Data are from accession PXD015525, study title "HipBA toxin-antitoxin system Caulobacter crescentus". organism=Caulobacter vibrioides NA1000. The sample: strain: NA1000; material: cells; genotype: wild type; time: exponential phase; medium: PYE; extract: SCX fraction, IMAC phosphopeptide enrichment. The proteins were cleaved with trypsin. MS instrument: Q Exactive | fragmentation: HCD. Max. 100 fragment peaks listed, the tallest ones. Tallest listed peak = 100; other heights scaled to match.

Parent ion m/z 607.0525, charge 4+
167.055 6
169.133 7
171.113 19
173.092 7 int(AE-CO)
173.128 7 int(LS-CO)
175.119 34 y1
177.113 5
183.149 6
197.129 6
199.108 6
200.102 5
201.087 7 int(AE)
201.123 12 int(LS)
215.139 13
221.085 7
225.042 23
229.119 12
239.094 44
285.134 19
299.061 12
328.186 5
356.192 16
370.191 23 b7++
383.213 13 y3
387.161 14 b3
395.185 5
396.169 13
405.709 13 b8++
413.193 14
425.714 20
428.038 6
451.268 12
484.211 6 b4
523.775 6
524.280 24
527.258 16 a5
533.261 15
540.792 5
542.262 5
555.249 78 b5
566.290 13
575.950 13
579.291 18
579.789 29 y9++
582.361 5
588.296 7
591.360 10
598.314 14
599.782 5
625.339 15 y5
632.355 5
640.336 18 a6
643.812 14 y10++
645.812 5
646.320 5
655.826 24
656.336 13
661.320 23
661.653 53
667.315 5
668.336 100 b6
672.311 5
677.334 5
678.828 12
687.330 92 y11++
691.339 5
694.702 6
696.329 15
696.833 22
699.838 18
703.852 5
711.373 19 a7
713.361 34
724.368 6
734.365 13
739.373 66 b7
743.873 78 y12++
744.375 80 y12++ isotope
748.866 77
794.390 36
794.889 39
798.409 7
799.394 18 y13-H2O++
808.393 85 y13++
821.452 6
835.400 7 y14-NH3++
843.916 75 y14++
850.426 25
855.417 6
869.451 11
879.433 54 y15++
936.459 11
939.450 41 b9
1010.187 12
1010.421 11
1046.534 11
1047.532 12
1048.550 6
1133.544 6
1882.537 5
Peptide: DRDPALAAELSQFRDDELAHR
Estimated probability: 99%
Modifications: none
Error: +1.1 ppm
Share of listed intensity explained: 51%
Bonds covered: 13 of 20
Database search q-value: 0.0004
Source protein: 3-demethoxyubiquinol 3-hydroxylase (coq7, A0A0H3C8N7)
Location: 131-151
Species: Caulobacter vibrioides